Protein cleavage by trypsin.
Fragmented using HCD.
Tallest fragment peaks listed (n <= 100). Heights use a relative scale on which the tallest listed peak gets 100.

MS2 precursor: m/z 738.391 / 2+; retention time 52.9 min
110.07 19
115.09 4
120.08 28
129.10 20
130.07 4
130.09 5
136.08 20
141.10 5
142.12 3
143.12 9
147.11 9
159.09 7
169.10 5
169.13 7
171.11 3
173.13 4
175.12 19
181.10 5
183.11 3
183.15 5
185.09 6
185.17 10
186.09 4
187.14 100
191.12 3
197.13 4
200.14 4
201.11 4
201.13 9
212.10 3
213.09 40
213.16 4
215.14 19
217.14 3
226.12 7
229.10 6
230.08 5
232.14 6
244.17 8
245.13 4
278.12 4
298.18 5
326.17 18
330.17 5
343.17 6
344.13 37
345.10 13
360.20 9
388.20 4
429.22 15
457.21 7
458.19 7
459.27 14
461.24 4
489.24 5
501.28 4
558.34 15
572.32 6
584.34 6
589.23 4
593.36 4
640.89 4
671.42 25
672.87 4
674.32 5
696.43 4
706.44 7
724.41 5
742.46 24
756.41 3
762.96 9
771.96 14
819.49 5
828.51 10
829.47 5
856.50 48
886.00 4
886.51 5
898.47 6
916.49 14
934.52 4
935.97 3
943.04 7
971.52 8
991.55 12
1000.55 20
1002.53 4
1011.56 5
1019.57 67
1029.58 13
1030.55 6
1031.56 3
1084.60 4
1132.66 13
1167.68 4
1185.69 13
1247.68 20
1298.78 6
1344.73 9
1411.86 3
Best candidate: MPN(+0.98)IYNALVVQGR
Confidence in the match: almost certain
Modified residues: deamidation on N3 | Elemental formula: C65H106N18O19S | Theoretical neutral mass: 1474.7602 Da | Share of listed intensity explained: 37% | Observed mass: 1474.767 Da | Order not fixed by the main ion series: none
Ion assignments:
175.12	y1
232.14	y2
360.20	y3
459.27	y4
558.34	y5
671.42	y6
742.46	y7
856.50	y8
1019.57	y9
1132.66	y10
1247.68	y11
1344.73	y12
672.87	y12++
229.10	b2
344.13	b3
457.21	b4
1002.53	y9-NH3
201.11	a2
429.22	a4
326.17	int PN(+0.98)I
489.24	int PN(+0.98)IY
674.32	int PN(+0.98)IYNA
136.08	imm Y